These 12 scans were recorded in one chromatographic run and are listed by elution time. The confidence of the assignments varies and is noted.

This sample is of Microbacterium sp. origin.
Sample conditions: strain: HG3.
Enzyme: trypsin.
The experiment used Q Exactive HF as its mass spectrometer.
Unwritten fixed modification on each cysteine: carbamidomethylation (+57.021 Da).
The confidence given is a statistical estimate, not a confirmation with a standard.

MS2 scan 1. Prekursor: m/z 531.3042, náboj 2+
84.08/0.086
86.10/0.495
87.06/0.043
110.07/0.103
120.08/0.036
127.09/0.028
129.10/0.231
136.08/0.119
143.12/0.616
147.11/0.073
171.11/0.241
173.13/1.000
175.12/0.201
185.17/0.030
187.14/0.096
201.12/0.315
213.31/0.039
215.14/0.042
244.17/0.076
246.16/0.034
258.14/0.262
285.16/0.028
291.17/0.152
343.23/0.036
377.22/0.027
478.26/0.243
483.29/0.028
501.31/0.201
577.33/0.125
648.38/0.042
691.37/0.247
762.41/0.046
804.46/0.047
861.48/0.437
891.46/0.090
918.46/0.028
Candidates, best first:
1. SLGLNVTTTR	probable
Chemical formula: C44H80N14O16
Share of listed intensity explained: 58%
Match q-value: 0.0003
Assigned peaks:
  86.10 imm L/I
  87.06 imm N
  173.13 a2
  175.12 y1
  201.12 b2
  258.14 b3
  285.16 int. GLN
  377.22 y3
  478.26 y4
  577.33 y5
  691.37 y6
  804.46 y7
  861.48 y8
Likely co-fragmented peptide: AVENFPISGK (2+), giving y1 147.11, b2 171.11, y3 291.17, y5 501.31, y7 762.41, y8 891.46

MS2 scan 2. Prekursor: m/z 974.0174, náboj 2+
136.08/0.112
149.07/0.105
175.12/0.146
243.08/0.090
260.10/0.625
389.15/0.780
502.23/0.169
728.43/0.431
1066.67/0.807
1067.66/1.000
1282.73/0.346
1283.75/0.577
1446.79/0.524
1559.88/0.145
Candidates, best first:
1. MQELYSEPIKPELITR	probable
Chemical formula: C87H143N21O27S
Share of listed intensity explained: 77%
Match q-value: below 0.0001
Assigned peaks:
  136.08 imm Y
  175.12 y1
  243.08 b2-NH3
  260.10 b2
  389.15 b3
  502.23 b4
  728.43 y6
  1066.67 y9
  1067.66 y9 13C
  1282.73 y11

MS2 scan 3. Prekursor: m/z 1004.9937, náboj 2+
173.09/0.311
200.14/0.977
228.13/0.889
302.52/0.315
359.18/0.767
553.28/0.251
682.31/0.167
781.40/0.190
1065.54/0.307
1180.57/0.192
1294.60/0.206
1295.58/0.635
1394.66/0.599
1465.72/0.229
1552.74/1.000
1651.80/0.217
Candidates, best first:
1. NLMVSAVNDGQVVEGGYTR	probable
Chemical formula: C84H137N25O30S
Share of listed intensity explained: 66%
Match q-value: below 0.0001
Assigned peaks:
  200.14 a2
  228.13 b2
  359.18 b3
  553.28 y5
  682.31 y6
  1065.54 y10
  1180.57 y11
  1294.60 y12
  1552.74 b16-H2O

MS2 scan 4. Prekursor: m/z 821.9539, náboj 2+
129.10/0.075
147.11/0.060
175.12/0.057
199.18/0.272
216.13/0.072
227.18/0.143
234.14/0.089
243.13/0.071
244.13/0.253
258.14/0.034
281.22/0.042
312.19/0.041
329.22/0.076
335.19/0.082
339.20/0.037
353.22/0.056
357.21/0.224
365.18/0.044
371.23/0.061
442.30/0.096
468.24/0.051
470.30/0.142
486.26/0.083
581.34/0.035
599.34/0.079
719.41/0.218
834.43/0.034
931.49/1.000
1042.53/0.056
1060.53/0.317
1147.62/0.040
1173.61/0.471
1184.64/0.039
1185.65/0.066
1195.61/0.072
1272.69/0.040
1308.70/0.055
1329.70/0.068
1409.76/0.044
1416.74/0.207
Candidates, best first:
1. LISGVLEPDTGTALTR	confident
Chemical formula: C71H123N19O25
Share of listed intensity explained: 76%
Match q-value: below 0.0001
Assigned peaks:
  175.12 y1
  199.18 a2
  227.18 b2
  243.13 int. LE
  244.13 int. SGV
  258.14 int. ISG
  353.22 b4-H2O
  357.21 int. ISGV
  371.23 b4
  442.30 a5
  470.30 b5
  719.41 y7
  834.43 y8
  931.49 y9
  1042.53 y10-H2O
  1060.53 y10
  1173.61 y11
  1272.69 y12
  1329.70 y13
  1416.74 y14

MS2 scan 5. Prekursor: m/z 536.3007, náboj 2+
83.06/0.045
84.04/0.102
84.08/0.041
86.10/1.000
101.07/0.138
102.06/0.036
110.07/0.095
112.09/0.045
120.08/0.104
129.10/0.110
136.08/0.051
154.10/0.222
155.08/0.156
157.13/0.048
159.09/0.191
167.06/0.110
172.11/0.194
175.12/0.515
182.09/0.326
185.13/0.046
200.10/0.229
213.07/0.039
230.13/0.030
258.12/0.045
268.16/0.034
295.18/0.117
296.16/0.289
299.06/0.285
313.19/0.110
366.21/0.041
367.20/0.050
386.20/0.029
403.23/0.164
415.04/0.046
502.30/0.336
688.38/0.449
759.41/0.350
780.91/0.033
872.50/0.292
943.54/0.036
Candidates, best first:
1. QALAWVIDR	confident
Chemical formula: C49H78N14O13
Share of listed intensity explained: 79%
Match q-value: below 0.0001
Assigned peaks:
  84.04 imm Q-NH3
  86.10 imm L/I
  101.07 a1
  112.09 imm R-NH3
  157.13 int. AL-CO
  159.09 imm W
  172.11 a2
  175.12 y1
  182.09 b2-H2O
  185.13 int. AL
  200.10 b2
  230.13 int. AW-CO
  258.12 int. AW
  295.18 b3-H2O
  296.16 b3-NH3
  313.19 b3
  366.21 b4-H2O
  367.20 b4-NH3
  386.20 y3-NH3
  403.23 y3
  502.30 y4
  688.38 y5
  759.41 y6
  872.50 y7
  943.54 y8

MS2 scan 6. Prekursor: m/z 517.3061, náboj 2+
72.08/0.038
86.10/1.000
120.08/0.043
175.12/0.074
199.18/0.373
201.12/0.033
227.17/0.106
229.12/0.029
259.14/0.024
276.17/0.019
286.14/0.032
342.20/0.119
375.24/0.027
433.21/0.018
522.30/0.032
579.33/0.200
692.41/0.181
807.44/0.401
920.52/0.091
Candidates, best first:
1. ILDLGFVTR	confident
Chemical formula: C48H80N12O13
Share of listed intensity explained: 100%
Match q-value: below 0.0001
Assigned peaks:
  72.08 imm V
  86.10 imm L/I
  120.08 imm F
  175.12 y1
  199.18 a2
  201.12 int. VT
  227.17 b2
  229.12 int. LD
  259.14 y2-NH3
  276.17 y2
  286.14 int. DLG
  342.20 b3
  375.24 y3
  433.21 int. DLGF
  522.30 y4
  579.33 y5
  692.41 y6
  807.44 y7
  920.52 y8

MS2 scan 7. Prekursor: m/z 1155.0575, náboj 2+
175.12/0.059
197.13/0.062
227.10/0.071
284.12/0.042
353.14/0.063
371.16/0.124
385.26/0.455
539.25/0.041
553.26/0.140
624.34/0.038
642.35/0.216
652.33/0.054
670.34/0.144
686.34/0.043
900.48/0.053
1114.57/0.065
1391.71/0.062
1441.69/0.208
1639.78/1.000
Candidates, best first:
1. VPEGSSLPTPDDVDTLDADPLR	probable
Chemical formula: C98H157N25O39
Share of listed intensity explained: 88%
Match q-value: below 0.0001
Assigned peaks:
  175.12 y1
  197.13 b2
  227.10 int. PE
  284.12 int. PEG
  371.16 int. PEGS
  385.26 y3
  539.25 b6-H2O
  642.35 a7
  652.33 b7-H2O
  670.34 b7
  900.48 y8
  1114.57 y10
  1441.69 y13
  1639.78 y15

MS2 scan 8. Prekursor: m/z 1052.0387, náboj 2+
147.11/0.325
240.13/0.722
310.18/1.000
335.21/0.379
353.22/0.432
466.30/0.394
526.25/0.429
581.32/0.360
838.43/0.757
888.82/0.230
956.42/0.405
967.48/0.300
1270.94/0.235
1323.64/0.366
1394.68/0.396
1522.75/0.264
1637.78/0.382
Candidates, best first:
1. (-17.03)-QKIIDQANELEAQITDYK	confident
Chemical formula: C92H147N23O33
Share of listed intensity explained: 88%
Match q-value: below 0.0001
From protein: DNA gyrase subunit A (gyrA, A0ACD4B600)
Assigned peaks:
  147.11 y1
  240.13 b2
  310.18 y2
  335.21 b3-H2O
  353.22 b3
  466.30 b4
  526.25 y4
  581.32 b5
  838.43 y7
  967.48 y8
  1323.64 y11
  1394.68 y12
  1522.75 y13
  1637.78 y14

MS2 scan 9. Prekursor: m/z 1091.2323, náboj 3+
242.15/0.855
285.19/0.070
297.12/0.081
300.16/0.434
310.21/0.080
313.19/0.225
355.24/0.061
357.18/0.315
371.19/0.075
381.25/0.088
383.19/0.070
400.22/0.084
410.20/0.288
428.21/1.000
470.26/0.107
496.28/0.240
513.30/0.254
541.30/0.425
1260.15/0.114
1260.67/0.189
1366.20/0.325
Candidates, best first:
1. GALADIPDPALQASLYETGGASAISVLTEERR	possible
Assigned peaks:
  242.15 b3
  285.19 a4
  300.16 int. LAD
  313.19 b4
  371.19 int. ALAD
  400.22 a5
  410.20 b5-H2O
  428.21 b5
  513.30 a6
  541.30 b6
  1260.15 y24^2
  1260.67 y11
  1366.20 y26^2

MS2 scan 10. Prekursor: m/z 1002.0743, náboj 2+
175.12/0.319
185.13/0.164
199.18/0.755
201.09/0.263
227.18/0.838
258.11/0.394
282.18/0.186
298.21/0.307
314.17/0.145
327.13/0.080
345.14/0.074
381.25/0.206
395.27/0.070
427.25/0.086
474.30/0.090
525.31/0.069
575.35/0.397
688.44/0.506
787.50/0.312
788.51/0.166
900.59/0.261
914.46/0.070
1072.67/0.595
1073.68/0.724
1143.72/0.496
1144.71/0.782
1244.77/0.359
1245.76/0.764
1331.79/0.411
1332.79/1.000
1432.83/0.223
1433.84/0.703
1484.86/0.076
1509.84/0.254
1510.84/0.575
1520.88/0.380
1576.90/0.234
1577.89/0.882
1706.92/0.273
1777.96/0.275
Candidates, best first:
1. LLAEGSTSTAATLVITSLVR	confident
Chemical formula: C87H155N23O30
Share of listed intensity explained: 53%
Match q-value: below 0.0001
Assigned peaks:
  175.12 y1
  185.13 int. LA
  199.18 a2
  201.09 int. AE
  227.18 b2
  258.11 int. AEG
  298.21 b3
  314.17 int. LAE
  427.25 b4
  474.30 y4
  575.35 y5
  688.44 y6
  787.50 y7
  900.59 y8
  1072.67 y10
  1073.68 y10 13C
  1143.72 y11
  1244.77 y12
  1331.79 y13
  1432.83 y14
  1576.90 y16

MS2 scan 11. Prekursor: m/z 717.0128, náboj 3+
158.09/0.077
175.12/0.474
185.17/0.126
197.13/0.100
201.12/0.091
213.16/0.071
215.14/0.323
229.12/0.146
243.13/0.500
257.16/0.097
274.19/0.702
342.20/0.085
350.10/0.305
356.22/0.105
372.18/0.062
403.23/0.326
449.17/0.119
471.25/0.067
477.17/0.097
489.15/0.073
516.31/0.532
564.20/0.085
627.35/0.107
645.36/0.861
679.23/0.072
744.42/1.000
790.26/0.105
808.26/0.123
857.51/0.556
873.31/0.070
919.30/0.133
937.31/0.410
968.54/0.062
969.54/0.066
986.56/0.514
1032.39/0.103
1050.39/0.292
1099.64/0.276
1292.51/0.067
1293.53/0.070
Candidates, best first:
1. SDM(+15.99)VDDEEILELVELEVR	confident
Chemical formula: C90H149N21O37S
Share of listed intensity explained: 99%
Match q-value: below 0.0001
Assigned peaks:
  158.09 y1-NH3
  175.12 y1
  185.17 int. LV-CO
  201.12 int. VE-CO
  213.16 int. LV
  215.14 int. EI-CO
  229.12 int. VE
  243.13 int. EI
  257.16 y2-NH3
  274.19 y2
  342.20 int. ELV
  350.10 b3
  356.22 int. EIL
  372.18 int. EEI
  403.23 y3
  449.17 b4
  471.25 int. ELVE
  477.17 int. DM(+15.99)VD
  489.15 int. DDEE
  516.31 y4
  564.20 b5
  627.35 y5-H2O
  645.36 y5
  679.23 b6
  744.42 y6
  790.26 b7-H2O
  808.26 b7
  857.51 y7
  873.31 b8-CH4SO
  919.30 b8-H2O
  937.31 b8
  968.54 y8-H2O
  969.54 y8-H2O 13C
  986.56 y8
  1032.39 b9-H2O
  1050.39 b9
  1099.64 y9
  1292.51 b11
  1293.53 b11 13C

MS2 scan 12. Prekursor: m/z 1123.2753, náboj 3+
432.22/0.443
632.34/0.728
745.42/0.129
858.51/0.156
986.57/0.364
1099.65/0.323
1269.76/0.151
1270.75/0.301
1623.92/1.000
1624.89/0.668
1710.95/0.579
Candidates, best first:
1. SLVQETQESSAVLATLSPAGEGLLQLISLAERG	probable
Chemical formula: C145H247N39O52
Share of listed intensity explained: 80%
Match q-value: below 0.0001
Assigned peaks:
  432.22 y4
  632.34 y6
  745.42 y7
  858.51 y8
  986.57 y9
  1099.65 y10
  1269.76 y12
  1623.92 y16
  1710.95 y17